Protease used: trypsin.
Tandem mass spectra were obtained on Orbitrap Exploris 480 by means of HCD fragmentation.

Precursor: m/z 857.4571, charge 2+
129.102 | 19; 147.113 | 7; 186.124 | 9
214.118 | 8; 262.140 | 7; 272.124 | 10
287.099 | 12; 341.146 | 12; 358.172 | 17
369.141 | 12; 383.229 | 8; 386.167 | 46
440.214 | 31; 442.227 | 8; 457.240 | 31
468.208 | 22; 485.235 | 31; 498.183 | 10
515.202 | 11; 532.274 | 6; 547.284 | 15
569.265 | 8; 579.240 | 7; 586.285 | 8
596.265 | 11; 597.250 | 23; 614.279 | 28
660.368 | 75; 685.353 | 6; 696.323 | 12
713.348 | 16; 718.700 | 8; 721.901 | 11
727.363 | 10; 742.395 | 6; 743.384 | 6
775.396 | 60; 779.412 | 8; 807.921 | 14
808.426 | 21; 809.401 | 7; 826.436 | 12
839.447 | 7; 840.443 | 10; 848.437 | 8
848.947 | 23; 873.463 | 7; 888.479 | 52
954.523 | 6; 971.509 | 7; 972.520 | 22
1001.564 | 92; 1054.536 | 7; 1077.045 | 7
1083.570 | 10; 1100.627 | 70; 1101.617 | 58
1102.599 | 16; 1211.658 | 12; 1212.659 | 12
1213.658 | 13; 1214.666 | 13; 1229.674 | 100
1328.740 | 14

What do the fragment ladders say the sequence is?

The neutral mass calculated from the precursor m/z 857.4571 and charge 2+ is 1712.900 Da.

y ladder, starting at 19.018 for water plus a proton, read from the C-terminus:
y1 147.113: +128.095 = K
y2 262.140: +115.027 = D
y4 547.284: +285.144 = possibly E + R, or V + W (order not shown)
y5 660.368: +113.084 = L/I
y6 775.396: +115.028 = D
y7 888.479: +113.083 = L/I
y8 1001.564: +113.085 = L/I
y9 1100.627: +99.063 = V
y10 1229.674: +129.047 = E
y11 1328.740: +99.066 = V
Delta mass, final y ion to intact peptide (MH+): 385.17 = a gap (residues unknown)

b ladder (N-terminus first), start = proton (1.007):
b(n) 272.124: +271.117 = possibly D + R (order not shown)
b(n) 386.167: +114.043 = N
b(n) 485.235: +99.068 = V
b(n) 614.279: +129.044 = E
b(n) 713.348: +99.069 = V
b(n) 826.436: +113.088 = L/I
b(n) 1054.536: +228.100 = possibly D + L/I, or E + V, or M + P, or N + N (order not shown)

These steps get as far as <271.117>NVEVLLDL<285.144>DK, leaving the gaps open. L = Leu or Ile.

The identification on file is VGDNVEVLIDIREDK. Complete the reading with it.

VGD weighs 271.117, for the gap of 271.117.
RE weighs 285.144, for the gap of 285.144.
Peptide mass: 1712.894 Da (calculated).

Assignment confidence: very high
Explained peaks: a2 at 129.102 | y1 at 147.113 | int. NV-CO at 186.124 | int. NV at 214.118 | y2 at 262.140 | b3 at 272.124 | int. GDN at 287.099 | a4 at 358.172 | b4-NH3 at 369.141 | b4 at 386.167 | int. NVEV at 442.227 | a5 at 457.240 | b5-NH3 at 468.208 | b5 at 485.235 | y4 at 547.284 | a6 at 586.285 | b6-H2O at 596.265 | b6-NH3 at 597.250 | b6 at 614.279 | y5 at 660.368 | a7 at 685.353 | b7-NH3 at 696.323 | b7 at 713.348 | y12 2+ at 721.901 | y6 at 775.396 | y13 2+ at 779.412 | y14 2+ at 807.921 | b8-H2O at 808.426 | b8-NH3 at 809.401 | b8 at 826.436 | precursor-NH3 2+ at 848.947 | y7 at 888.479 | y8 at 1001.564 | b10 at 1054.536 | y9 at 1100.627 | y10-H2O at 1211.658 | y10-H2O 13C at 1212.659 | y10-H2O 13C2 at 1213.658 | y10-H2O 13C3 at 1214.666 | y10 at 1229.674 | y11 at 1328.740